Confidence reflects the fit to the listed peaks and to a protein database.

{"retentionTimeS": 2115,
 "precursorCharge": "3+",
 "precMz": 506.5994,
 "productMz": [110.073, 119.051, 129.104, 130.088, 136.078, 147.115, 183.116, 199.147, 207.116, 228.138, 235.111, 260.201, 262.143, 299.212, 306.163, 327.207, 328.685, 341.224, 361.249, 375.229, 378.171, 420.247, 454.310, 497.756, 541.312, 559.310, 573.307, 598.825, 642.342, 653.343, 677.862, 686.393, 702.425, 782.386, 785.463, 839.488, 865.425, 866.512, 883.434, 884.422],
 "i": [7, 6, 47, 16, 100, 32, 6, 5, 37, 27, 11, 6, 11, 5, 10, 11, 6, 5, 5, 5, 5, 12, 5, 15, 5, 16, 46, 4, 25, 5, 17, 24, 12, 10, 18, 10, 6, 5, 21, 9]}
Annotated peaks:
ion	m/z
y1 +K	147.12
y2 +I	260.20
y3 +T	361.25
y7	702.43
y8 +H	839.49
y8(2+)	420.25
y10(2+) +LE	541.31
y11(2+) +D	598.83
y12(2+) +S	642.34
y13(2+) +A	677.86
b2 +YA	235.11
y1-H2O	129.10
y1-NH3	130.09
a2	207.12
int QV	228.14
immonium H	110.07
immonium Y	136.08
Proposed peptide: YASDLEHGGQVTIK, probability 99%
Modified residues: none | Monoisotopic mass: 1516.7522 Da | Explained intensity: 59% | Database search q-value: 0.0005 | Order not fixed by the main ion series: L5-E6, G8-V11
Probable second peptide in the scan: KTEFMLDK (2+, m/z 506.27): y2 262.14, y3 375.23, y5 653.34, y6 782.39, b7 865.43, y7 883.43

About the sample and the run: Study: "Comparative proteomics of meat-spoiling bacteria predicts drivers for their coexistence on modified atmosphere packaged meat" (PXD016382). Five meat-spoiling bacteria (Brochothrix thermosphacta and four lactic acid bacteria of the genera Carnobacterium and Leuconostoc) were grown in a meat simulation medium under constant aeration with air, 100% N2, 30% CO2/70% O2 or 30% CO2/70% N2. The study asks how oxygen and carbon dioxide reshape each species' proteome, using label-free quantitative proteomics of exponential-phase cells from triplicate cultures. Conditions of this sample: material: bacterial cells; medium: meat simulation medium; time: exponential growth phase. Enzyme: trypsin. The spectra come from Q Exactive HF-X, and fragmentation was by HCD.